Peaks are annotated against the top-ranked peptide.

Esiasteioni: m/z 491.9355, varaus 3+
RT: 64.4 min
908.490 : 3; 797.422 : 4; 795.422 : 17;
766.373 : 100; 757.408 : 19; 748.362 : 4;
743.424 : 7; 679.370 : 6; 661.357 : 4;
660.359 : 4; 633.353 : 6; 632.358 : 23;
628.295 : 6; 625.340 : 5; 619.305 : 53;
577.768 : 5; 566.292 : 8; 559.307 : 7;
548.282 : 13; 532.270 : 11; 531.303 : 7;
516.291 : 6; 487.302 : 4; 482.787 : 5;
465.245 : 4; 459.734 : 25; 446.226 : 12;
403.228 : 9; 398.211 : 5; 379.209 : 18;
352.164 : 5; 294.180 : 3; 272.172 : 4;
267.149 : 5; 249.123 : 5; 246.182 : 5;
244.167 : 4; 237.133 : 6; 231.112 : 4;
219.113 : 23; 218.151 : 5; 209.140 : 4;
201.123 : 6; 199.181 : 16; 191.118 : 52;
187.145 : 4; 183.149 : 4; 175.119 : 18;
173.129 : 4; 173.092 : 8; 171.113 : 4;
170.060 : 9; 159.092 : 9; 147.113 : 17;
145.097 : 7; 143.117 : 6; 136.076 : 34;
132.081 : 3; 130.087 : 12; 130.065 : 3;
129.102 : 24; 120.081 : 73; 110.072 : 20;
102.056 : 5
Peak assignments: y1 +K = 147.113; y2 +P = 244.167; y4 +MR = 531.303; y5 +T = 632.358; y6 +Y = 795.422; y6++ = 398.211; y7 +L = 908.490; b2 +HV = 237.133; b3 +D = 352.164; b4 +L = 465.245; b5 +T = 566.292; b6 +L = 679.370; y1-H2O = 129.102; y1-NH3 = 130.087; y11-NH3++ = 660.359; b5-H2O = 548.282; b6-H2O = 661.357; a2 = 209.140; imm. H = 110.072; imm. Y = 136.076
Suggested sequence: HVDLTLYTMRPK
Assignment confidence: 0.99
Molecular formula: C66H108N18O18S; Precursor mass error: +2.5 ppm; Intensity explained: 27%; Bond coverage: 9 of 11; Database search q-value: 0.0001; From protein: F-box/LRR-repeat protein 12 (FBXL12, Q9NXK8); Taxon: Homo sapiens

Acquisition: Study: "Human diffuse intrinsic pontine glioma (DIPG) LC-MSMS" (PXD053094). Sample source (organism): Homo sapiens. Whole-cell lysates of DIPG cells immunoprecipitated with anti-Flag affinity gel, eluates run on SDS-PAGE, Coomassie-stained bands excised, in-gel digested and analysed by LC-MS/MS on a Q Exactive HF; database search against human UniProt at 1% FDR. Sample details: material: anti-Flag immunoprecipitate from whole-cell lysate; extract: Flag affinity pull-down, SDS-PAGE gel bands. The peptides come from proteins digested with trypsin. Data were collected with HCD fragmentation on Q Exactive HF.